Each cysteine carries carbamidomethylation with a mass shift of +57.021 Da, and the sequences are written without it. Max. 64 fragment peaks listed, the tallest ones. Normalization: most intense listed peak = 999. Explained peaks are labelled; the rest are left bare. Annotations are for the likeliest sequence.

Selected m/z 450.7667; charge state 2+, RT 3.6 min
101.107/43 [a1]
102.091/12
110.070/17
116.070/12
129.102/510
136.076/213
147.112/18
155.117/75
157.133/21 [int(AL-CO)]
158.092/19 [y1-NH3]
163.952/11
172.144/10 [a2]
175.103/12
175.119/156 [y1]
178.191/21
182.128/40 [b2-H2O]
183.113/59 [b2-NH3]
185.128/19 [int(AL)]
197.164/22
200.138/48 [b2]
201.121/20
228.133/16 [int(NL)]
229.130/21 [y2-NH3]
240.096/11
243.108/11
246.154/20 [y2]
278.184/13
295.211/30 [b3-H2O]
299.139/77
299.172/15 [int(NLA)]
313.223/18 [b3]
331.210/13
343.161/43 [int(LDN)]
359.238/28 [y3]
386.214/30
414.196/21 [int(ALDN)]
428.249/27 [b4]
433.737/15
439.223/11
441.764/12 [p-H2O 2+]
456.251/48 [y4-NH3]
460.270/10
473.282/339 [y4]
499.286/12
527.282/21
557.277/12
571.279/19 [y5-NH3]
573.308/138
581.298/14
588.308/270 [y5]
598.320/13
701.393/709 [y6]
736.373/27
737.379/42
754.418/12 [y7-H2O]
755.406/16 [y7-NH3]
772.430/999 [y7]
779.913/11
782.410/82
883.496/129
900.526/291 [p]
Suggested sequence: KALDNLAR
P(correct): 0.99
Molecular formula: C38H69N13O12
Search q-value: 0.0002
Measured neutral mass: 899.519 Da
Order not fixed by the main ion series: none

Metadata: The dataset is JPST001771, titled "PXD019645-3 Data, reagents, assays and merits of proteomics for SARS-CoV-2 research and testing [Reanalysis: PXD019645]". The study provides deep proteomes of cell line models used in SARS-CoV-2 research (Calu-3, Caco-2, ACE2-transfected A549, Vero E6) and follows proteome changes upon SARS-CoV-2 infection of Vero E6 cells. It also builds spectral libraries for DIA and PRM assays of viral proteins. The sample: material: cells. Proteolysis was carried out with trypsin. For these measurements the instrument was Orbitrap Fusion Lumos.